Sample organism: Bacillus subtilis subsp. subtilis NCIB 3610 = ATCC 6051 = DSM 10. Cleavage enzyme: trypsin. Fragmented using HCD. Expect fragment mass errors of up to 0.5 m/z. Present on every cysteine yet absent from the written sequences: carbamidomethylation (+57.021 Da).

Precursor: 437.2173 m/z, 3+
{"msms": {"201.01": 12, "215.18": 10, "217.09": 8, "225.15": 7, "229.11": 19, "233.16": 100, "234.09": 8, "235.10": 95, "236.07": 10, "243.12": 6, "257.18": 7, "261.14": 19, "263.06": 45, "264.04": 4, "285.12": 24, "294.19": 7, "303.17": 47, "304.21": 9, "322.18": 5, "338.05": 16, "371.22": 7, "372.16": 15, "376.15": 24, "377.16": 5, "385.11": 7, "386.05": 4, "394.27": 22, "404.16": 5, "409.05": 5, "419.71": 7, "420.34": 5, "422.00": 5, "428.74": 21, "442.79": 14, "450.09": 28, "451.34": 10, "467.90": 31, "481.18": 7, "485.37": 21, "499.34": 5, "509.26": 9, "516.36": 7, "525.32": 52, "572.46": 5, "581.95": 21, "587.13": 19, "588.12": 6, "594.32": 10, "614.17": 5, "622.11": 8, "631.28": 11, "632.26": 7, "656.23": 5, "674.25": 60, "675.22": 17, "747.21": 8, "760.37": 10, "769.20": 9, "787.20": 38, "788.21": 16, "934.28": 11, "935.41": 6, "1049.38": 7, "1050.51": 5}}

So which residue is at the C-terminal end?
Phenylalanine, symbol F.

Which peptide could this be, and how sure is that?
1. FLDFLSHFHF (secure)

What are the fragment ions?
233.16 a2
243.12 b2-H2O
261.14 b2
263.06 y6³⁺
285.12 y2-H2O
294.19 y4²⁺
303.17 y2
338.05 y5²⁺
376.15 b3
377.16 b3 isotope
394.27 y6²⁺
450.09 y3
467.90 y7²⁺
525.32 y8²⁺
581.95 y9²⁺
587.13 y4
588.12 y4 isotope
656.23 y5-H2O
674.25 y5
675.22 y5 isotope
787.20 y6
788.21 y6 isotope
934.28 y7
935.41 y7 isotope
1049.38 y8
1050.51 y8 isotope

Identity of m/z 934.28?
mz=934.28; ion=y7; description=the last 7 residues (FLSHFHF), charge 1+

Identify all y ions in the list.
y2, y3, y4, y5, y6, y7, y8 and y9.

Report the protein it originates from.
HTH-type transcriptional regulator CitR (citR, P39127), residues 282 to 291.